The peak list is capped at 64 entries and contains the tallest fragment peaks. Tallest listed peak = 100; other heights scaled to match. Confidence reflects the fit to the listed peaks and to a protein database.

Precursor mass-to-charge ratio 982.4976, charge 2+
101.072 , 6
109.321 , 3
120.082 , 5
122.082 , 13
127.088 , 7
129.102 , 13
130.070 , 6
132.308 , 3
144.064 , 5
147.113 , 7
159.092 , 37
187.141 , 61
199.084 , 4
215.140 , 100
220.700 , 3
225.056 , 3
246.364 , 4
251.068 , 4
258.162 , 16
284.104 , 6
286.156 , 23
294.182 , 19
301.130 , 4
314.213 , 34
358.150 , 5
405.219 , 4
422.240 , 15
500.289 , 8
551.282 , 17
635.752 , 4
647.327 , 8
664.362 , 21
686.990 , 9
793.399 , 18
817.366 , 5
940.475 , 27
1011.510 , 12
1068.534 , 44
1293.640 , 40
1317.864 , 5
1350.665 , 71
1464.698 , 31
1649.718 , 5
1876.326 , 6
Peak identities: 101.07 (immonium Q), 120.08 (immonium F), 129.10 (y1-H2O+), 147.11 (y1+), 159.09 (immonium W), 187.14 (a2+), 215.14 (b2+), 258.16 (VW-CO internal), 286.16 (VW internal), 294.18 (y2+), 301.13 (WN internal), 314.21 (b3+), 358.15 (WNG internal), 405.22 (y3-NH3+), 422.24 (y3+), 500.29 (b4+), 551.28 (y4+), 647.33 (y11++), 664.36 (y5+), 793.40 (y6+), 940.48 (y7+), 1011.51 (y8+), 1068.53 (y9+), 1293.64 (y11+), 1350.67 (y12+), 1464.70 (y13+)
Possible sequences:
1. TIVWNGPQGAFEIEQFK (confidence 0.99)
PTMs: none
Monoisotopic mass: 1962.9840 Da
Mass error: -1.7 ppm
Share of listed intensity explained: 87%
Backbone bonds with an ion: 14 of 16
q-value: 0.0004
Precursor neutral mass: 1962.981 Da
Order not fixed by the main ion series: T1-I2, P7-Q8

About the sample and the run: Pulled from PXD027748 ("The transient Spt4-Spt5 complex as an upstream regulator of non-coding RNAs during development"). Derived from Paramecium tetraurelia. The study examines the role of the Spt4-Spt5 elongation complex in germline non-coding transcription during meiosis in Paramecium tetraurelia. Cells expressing 3xFLAG-tagged Spt4mB or Spt5m, and control cells, were harvested at the start of the sexual cycle, and anti-FLAG pull-downs were analysed by mass spectrometry to identify interacting proteins. Recorded for this sample: material: whole-cell extract; time: beginning of sexual cycle (meiosis); medium: WGP medium, then starved; extract: anti-FLAG immunoprecipitate. Enzyme used for proteolysis: trypsin. Analysis was carried out on Q Exactive.